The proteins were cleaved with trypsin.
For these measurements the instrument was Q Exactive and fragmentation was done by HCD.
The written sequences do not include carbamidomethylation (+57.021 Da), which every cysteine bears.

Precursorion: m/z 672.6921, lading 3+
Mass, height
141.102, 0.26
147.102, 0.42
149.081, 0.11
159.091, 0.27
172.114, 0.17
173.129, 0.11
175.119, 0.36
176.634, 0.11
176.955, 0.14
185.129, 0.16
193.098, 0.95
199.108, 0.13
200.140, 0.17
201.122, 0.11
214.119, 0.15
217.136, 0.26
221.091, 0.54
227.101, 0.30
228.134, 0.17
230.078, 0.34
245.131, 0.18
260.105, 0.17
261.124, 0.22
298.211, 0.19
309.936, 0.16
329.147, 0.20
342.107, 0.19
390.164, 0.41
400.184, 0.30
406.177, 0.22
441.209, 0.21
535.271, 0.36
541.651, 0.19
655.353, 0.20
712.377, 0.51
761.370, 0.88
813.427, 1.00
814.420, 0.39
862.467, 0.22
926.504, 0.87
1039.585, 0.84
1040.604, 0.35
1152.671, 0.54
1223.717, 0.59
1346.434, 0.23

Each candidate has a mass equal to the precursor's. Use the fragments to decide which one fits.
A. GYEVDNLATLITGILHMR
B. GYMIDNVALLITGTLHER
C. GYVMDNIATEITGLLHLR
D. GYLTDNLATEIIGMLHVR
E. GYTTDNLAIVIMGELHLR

The answer is B.

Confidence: almost certain
Interpreted peaks: y_1 = 175.12; internal AL = 185.13; a_2 = 193.10; internal NV = 214.12; internal MI-CO = 217.14; b_2 = 221.09; internal DN = 230.08; internal MI = 245.13; internal ALL = 298.21; internal DNV = 329.15; internal DNVA = 400.18; y_5 = 655.35; y_6 = 712.38; y_7 = 813.43; y_8 = 926.50; y_9 = 1039.59; y_10 = 1152.67; y_11 = 1223.72